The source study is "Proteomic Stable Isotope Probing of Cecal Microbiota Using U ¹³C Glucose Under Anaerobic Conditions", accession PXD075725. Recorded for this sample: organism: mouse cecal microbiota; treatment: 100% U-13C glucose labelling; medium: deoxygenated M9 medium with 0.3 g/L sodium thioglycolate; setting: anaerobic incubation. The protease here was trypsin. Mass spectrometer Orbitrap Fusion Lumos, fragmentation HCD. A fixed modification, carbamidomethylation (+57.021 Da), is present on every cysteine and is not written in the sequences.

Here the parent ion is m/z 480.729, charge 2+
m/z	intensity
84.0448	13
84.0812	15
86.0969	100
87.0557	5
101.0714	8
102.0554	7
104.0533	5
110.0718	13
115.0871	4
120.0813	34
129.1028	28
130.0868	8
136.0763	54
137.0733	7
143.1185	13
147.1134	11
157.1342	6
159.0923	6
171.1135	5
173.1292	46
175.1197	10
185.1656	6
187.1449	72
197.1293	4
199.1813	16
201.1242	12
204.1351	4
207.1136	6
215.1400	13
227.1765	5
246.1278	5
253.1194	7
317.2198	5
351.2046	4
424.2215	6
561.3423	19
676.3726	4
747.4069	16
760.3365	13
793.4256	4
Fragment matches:
* 147.1134 = y1
* 351.2046 = y3
* 760.3365 = y6
* 201.1242 = b2
* 129.1028 = y1-H2O
* 130.0868 = y1-NH3
* 173.1292 = a2
* 84.0812 = imm K-NH3
* 86.0969 = imm L/I
* 104.0533 = imm M
* 120.0813 = imm F
* 136.0763 = imm Y
Peptide call: SLDYMGFK
Chance of being right: 0.85
Mods: none; Calculated mass: 959.4423 Da; Matched intensity: 53%; Cleavages seen: 3 of 7; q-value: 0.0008; Residues whose order the peaks leave open: S1-L2, D3-M5, G6-F7